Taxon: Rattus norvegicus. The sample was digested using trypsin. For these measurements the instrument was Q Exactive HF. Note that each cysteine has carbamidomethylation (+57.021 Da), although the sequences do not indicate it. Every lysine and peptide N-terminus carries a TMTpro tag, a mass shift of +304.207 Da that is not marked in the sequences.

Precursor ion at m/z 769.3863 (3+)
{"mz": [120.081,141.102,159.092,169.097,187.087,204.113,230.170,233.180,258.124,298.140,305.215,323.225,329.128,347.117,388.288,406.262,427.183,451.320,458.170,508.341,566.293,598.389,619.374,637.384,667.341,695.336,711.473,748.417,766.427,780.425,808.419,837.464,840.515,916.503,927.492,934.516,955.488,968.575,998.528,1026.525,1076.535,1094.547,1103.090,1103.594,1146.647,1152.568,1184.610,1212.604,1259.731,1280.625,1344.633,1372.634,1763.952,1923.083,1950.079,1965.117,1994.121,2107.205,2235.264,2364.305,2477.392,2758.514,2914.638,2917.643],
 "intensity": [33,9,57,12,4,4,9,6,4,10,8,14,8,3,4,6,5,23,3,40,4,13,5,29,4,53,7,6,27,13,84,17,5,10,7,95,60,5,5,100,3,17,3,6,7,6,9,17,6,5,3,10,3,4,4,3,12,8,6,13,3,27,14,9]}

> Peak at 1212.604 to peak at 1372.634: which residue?
They sit 160.030 apart, and that matches cysteine (C) with carbamidomethylation (residue mass 160.031).

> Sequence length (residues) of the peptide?
A total of 14 residues.

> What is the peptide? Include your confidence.
TCEIFAWCPAEEGK
Estimated probability: 0.99

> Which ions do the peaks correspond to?
120.081 -> imm. F | 141.102 -> int(PA-CO) | 159.092 -> imm. W | 169.097 -> int(PA) | 258.124 -> int(AW) | 298.140 -> int(PAE) | 305.215 -> tag ion | 329.128 -> int(CPA) | 347.117 -> int(WC) | 406.262 -> b1 | 427.183 -> int(PAEE) | 451.320 -> y1 | 458.170 -> int(CPAE) | 508.341 -> y2 | 566.293 -> b2 | 619.374 -> y3-H2O | 637.384 -> y3 | 667.341 -> a3 | 695.336 -> b3 | 748.417 -> y4-H2O | 766.427 -> y4 | 780.425 -> a4 | 808.419 -> b4 | 837.464 -> y5 | 916.503 -> y6-H2O | 927.492 -> a5 | 934.516 -> y6 | 955.488 -> b5 | 998.528 -> a6 | 1026.525 -> b6 | 1076.535 -> y7-H2O | 1094.547 -> y7 | 1184.610 -> a7 | 1212.604 -> b7 | 1280.625 -> y8 | 1344.633 -> a8 | 1372.634 -> b8

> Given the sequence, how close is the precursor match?
The m/z should be 769.3862 in theory, so the error is +0.1 ppm.

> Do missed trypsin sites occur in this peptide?
It has none.

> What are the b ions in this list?
b1, b2, b3, b4, b5, b6, b7 and b8.